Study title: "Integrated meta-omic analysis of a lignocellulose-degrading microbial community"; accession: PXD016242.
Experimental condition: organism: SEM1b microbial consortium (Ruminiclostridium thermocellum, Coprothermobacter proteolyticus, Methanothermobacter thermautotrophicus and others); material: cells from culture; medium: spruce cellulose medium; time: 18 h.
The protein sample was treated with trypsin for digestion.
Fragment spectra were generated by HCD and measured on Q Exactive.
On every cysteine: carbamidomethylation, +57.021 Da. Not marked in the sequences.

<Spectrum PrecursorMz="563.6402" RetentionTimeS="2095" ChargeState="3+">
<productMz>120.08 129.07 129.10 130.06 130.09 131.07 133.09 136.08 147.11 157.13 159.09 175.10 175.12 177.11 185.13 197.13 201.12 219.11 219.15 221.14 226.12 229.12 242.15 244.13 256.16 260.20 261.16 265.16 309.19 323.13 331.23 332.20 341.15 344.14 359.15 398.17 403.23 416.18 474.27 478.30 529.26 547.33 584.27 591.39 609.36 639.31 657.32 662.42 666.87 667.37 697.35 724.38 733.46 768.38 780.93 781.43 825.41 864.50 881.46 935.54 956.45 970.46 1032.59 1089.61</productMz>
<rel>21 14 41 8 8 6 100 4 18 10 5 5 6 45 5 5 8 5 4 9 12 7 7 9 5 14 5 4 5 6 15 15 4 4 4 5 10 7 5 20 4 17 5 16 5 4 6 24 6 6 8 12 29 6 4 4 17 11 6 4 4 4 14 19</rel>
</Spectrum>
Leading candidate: GAIDDKGPAMAALFALK, probability 99%
Mods: none
Precursor mass error: +1.2 ppm
Matched intensity: 62%
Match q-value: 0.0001
Observed mass: 1687.899 Da
What each peak is: imm. F = 120.08; b2+ = 129.07; y1-H2O+ = 129.10; y1-NH3+ = 130.09; y1+ = 147.11; internal AI-CO = 157.13; internal AI = 185.13; internal ID-CO = 201.12; internal FA = 219.11; internal GPA = 226.12; internal ID = 229.12; b3+ = 242.15; internal DK = 244.13; internal AAL = 256.16; y2+ = 260.20; internal LF = 261.16; y3+ = 331.23; internal ALF = 332.20; internal IDD = 344.14; internal DDK = 359.15; internal AALF = 403.23; internal DDKG = 416.18; y4+ = 478.30; y5+ = 591.39; y12++ = 609.36; b7-H2O+ = 639.31; b7+ = 657.32; y6+ = 662.42; y13++ = 666.87; y13++ iso1 = 667.37; y14++ = 724.38; y7+ = 733.46; y15++ = 780.93; y15++ iso1 = 781.43; b9+ = 825.41; y8+ = 864.50; y9+ = 935.54; b10+ = 956.45; y10+ = 1032.59; y11+ = 1089.61